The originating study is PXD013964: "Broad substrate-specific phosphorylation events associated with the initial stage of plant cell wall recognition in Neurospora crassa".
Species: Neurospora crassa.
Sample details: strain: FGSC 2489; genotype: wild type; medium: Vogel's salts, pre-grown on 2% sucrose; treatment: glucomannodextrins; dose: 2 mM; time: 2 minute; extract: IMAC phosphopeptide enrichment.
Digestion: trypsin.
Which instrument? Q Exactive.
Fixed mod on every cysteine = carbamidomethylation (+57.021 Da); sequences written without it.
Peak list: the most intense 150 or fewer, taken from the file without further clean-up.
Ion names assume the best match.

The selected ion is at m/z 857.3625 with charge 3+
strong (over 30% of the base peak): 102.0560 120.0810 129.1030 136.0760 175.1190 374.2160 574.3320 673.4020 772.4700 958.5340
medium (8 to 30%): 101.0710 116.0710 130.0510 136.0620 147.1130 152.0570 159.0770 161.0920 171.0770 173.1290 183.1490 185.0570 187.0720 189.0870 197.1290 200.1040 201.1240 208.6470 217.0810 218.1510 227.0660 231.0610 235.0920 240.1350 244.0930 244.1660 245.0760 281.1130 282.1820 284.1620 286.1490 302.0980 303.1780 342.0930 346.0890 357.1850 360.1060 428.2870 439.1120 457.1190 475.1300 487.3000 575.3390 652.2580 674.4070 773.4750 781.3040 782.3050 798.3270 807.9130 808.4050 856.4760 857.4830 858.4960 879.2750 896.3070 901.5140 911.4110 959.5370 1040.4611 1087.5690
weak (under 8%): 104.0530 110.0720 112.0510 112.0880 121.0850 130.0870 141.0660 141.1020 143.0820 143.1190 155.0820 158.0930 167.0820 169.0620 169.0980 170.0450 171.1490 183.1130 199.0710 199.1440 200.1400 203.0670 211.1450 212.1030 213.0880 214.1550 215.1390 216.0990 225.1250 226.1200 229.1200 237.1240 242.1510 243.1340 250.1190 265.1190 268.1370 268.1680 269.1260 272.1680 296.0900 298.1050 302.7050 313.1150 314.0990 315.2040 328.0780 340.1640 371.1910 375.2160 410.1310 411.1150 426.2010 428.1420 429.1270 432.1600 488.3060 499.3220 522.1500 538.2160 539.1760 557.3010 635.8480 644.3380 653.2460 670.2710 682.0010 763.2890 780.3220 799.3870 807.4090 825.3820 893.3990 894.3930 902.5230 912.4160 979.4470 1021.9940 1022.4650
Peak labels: 101.07 [a1], 102.06 [immonium E], 112.09 [immonium R-NH3], 158.09 [y1-NH3], 175.12 [y1], 214.16 [a2], 225.13 [b2-NH3], 242.15 [b2], 286.15 [y2-NH3], 302.10 [DEG internal], 303.18 [y2], 342.09 [EDD-H2O internal], 346.09 [DDD internal], 357.19 [y3-NH3], 360.11 [EDD internal], 371.19 [b3], 374.22 [y3], 375.22 [y3 iso1], 410.13 [IES(ph) internal], 475.13 [EDDD internal], 487.30 [y4], 488.31 [y4 iso1], 557.30 [y5-NH3], 574.33 [y5], 575.34 [y5 iso1], 673.40 [y6], 674.41 [y6 iso1], 772.47 [y7], 773.48 [y7 iso1], 798.33 [b7-H3PO4], 879.28 [b7-NH3], 896.31 [b7], 901.51 [y8], 902.52 [y8 iso1], 911.41 [b8-H3PO4], 912.42 [b8-H3PO4 iso1], 958.53 [y9], 959.54 [y9 iso1], 1040.46 [b9-H3PO4], 1087.57 [y10]
Sequences that fit:
- QIES(ph)DNELEDDDEGEVVSLAQR | 0.99
Modifications: phosphorylation on S4
Chemical formula: C100H161N28O49P
Calculated mass: 2569.0705 Da
Precursor mass error: -1.9 ppm
Matched intensity: 41%
Bonds covered: 13 of 21
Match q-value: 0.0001
Source protein: Vacuolar protein 8 (vac8, Q7RXW1)
Position in protein: 522-543
Protein's organism: Neurospora crassa
Order not fixed by the main ion series: Q1-I2, S4-E7, L8-D12